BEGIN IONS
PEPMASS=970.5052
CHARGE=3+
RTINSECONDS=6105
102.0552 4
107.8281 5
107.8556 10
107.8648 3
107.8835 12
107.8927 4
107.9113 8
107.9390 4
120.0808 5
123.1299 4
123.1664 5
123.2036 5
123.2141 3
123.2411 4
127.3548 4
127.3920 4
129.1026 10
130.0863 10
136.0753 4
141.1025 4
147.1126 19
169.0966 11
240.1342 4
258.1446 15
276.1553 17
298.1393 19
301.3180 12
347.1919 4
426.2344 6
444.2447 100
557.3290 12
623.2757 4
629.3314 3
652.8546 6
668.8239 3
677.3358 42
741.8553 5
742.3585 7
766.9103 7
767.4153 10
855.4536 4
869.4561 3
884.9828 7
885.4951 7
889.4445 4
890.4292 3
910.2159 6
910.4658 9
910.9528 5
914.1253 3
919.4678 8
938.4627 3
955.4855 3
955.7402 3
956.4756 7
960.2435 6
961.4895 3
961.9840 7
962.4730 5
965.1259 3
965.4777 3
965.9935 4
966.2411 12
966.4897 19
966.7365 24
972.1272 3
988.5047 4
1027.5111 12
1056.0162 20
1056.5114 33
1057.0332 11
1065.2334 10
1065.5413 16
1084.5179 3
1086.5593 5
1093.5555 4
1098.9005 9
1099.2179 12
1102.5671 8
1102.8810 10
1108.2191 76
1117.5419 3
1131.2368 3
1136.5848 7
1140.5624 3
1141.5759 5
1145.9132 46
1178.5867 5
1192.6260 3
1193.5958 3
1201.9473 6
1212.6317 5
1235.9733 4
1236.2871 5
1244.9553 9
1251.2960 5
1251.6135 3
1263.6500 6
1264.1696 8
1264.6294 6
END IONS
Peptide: TSDHRPVVALIDIDIFEVEAEERQK (prob. 0.90)
Calculated mass: 2908.4931 Da
Mass error: +0.2 ppm
Explained intensity: 12%
Backbone bonds with an ion: 7 of 24
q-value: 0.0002
Protein match: Synaptojanin-1 (Synj1, Q8CHC4)
Protein's organism: Mus musculus
Observed mass: 2908.494 Da
Peaks accounted for:
102.0552,imm. E
120.0808,imm. F
129.1026,y1-H2O
130.0863,y1-NH3
147.1126,y1
258.1446,y2-NH3
652.8546,b12²⁺
766.9103,b14²⁺
767.4153,b14²⁺ isotope
889.4445,y7
961.4895,b17²⁺
965.4777,y16-NH3²⁺
988.5047,y8
1102.5671,b20-NH3²⁺
1117.5419,y9
1264.6294,y10

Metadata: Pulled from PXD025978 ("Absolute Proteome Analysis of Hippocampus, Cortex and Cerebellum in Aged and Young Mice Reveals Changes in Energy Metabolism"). The biological material was derived from Mus musculus. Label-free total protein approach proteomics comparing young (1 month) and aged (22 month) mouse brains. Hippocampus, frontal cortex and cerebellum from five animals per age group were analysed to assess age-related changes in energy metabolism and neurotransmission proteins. Sample details: strain: C57BL/10J; extract: SDS lysate, MED FASP LysC and trypsin digest. Enzyme used for proteolysis: trypsin. Instrument used: Q Exactive HF. Fragmentation used: HCD.